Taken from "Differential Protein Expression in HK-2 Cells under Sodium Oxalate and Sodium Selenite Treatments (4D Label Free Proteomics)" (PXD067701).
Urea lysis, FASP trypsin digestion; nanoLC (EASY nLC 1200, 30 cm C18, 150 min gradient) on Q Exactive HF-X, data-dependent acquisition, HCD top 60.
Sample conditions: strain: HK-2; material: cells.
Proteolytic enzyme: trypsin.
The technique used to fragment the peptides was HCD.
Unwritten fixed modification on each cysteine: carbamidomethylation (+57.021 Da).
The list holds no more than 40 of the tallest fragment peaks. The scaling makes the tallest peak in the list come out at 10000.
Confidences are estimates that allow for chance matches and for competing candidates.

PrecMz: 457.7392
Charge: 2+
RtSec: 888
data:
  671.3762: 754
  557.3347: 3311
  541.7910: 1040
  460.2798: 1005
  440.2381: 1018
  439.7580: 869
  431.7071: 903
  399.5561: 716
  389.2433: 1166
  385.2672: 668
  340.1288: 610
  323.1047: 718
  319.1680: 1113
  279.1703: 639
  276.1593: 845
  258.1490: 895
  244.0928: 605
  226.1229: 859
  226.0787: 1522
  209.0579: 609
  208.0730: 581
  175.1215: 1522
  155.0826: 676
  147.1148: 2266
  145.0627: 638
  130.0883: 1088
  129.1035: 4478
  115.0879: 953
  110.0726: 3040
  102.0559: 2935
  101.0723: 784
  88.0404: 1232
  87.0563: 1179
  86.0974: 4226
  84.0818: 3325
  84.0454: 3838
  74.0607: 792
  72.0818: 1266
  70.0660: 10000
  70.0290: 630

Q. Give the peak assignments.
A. 147.1148 = y1 +K; 276.1593 = y2 +E; 389.2433 = y3 +L; 460.2798 = y4 +A; 557.3347 = y5 +P; 279.1703 = y5++; 671.3762 = y6 +N; 244.0928 = b2 +EN; 129.1035 = y1-H2O; 130.0883 = y1-NH3; 258.1490 = y2-H2O; 340.1288 = b3-H2O; 102.0559 = a1; 70.0660 = imm. P; 84.0454 = imm. E-H2O; 84.0818 = imm. K-NH3; 86.0974 = imm. L/I; 87.0563 = imm. N

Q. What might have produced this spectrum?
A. {"ENNPALEK": "99%"}

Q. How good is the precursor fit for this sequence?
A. Against the calculated m/z of 457.7325, the error is +14.6 ppm.

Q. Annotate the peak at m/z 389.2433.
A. Peak m/z 389.2433 -> y3: the last 3 residues (LEK), charge 1+.

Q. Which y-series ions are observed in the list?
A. y1, y2, y3, y4, y5 and y6.

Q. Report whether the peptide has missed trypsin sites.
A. No site was missed.